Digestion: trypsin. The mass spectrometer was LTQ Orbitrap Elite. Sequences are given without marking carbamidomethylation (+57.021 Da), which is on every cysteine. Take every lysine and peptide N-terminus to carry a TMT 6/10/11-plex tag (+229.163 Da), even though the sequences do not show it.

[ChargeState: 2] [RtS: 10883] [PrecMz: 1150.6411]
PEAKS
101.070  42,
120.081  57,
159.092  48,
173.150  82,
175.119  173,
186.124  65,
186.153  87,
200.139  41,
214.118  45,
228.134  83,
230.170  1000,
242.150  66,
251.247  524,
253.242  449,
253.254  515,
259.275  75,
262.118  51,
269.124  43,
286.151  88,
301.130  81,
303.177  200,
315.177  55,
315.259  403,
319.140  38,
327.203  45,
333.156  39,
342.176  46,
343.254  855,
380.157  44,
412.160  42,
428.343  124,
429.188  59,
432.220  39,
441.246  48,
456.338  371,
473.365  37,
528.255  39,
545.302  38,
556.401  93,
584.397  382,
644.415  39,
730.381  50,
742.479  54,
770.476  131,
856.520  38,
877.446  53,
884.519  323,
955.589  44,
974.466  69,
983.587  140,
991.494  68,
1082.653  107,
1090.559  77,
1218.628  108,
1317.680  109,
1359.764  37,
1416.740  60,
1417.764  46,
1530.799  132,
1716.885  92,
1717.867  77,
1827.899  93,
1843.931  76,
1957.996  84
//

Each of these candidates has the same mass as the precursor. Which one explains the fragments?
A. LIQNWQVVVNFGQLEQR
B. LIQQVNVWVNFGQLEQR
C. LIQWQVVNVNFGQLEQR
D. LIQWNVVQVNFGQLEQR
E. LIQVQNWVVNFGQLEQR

D - LIQWNVVQVNFGQLEQR. Per candidate, the matched b and y ions number 15 for A, 13 for B, 15 for C, 19 for D and 13 for E.

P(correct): 99%
Ions assigned: 101.070 Q immonium, 120.081 F immonium, 159.092 W immonium, 175.119 y1, 186.124 internal-NV-CO, 200.139 internal-VQ-CO, 214.118 internal-NV, 228.134 internal-VQ, 230.170 tag ion, 242.150 internal-IQ, 262.118 internal-NF, 286.151 y2-NH3, 301.130 internal-WN, 303.177 y2, 315.259 a1, 319.140 internal-NFG, 327.203 internal-VVQ, 333.156 internal-FGQ, 342.176 internal-QVN, 343.254 b1, 428.343 a2, 429.188 internal-QWN, 432.220 y3, 441.246 internal-NVVQ, 456.338 b2, 528.255 internal-QWNV, 545.302 y4, 556.401 a3, 584.397 b3, 730.381 y6, 742.479 a4, 770.476 b4, 856.520 a5, 877.446 y7, 884.519 b5, 955.589 a6, 974.466 y8-NH3, 983.587 b6, 991.494 y8, 1082.653 b7, 1090.559 y9, 1218.628 y10, 1317.680 y11, 1530.799 y13, 1716.885 y14, 1827.899 y15-NH3